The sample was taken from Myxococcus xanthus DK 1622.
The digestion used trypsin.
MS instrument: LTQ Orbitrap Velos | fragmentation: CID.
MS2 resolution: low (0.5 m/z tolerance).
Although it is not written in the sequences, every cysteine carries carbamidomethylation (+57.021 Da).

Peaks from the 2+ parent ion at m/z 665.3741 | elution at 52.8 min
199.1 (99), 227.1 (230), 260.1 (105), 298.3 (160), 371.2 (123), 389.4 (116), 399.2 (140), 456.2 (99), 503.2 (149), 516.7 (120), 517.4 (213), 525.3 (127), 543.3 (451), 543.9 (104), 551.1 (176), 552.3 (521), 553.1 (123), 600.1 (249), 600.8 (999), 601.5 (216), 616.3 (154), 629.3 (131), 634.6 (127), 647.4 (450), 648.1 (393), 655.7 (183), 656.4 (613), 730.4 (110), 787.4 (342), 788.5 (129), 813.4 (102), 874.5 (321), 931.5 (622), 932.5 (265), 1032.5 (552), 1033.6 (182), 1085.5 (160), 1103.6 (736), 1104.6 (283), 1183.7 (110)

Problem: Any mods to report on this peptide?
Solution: None.

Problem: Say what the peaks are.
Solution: a2 (199.1); b2 (227.1); y2 (260.1); b3 (298.3); a4 or y3-H2O (371.2); y3 (389.4); b4 (399.2); b5 (456.2); y10(2+) (516.7); y4 (517.4); b6-H2O (525.3); b6 (543.3); y11(2+) (552.3); b7 or y12-H2O(2+) (600.1); y5 (616.3); precursor-H2O(2+) (656.4); y6 (730.4); y7 (787.4); y7+i (788.5); b9 (813.4); y8 (874.5); y9 (931.5); y9+i (932.5); y10 (1032.5); y10+i (1033.6); y11-H2O (1085.5); y11 (1103.6); y11+i (1104.6); b12 (1183.7)

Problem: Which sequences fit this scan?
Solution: LLATGSGNVQELK (confidence 99%)

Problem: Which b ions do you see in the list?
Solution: b2, b3, b4, b5, b6, b9 and b12.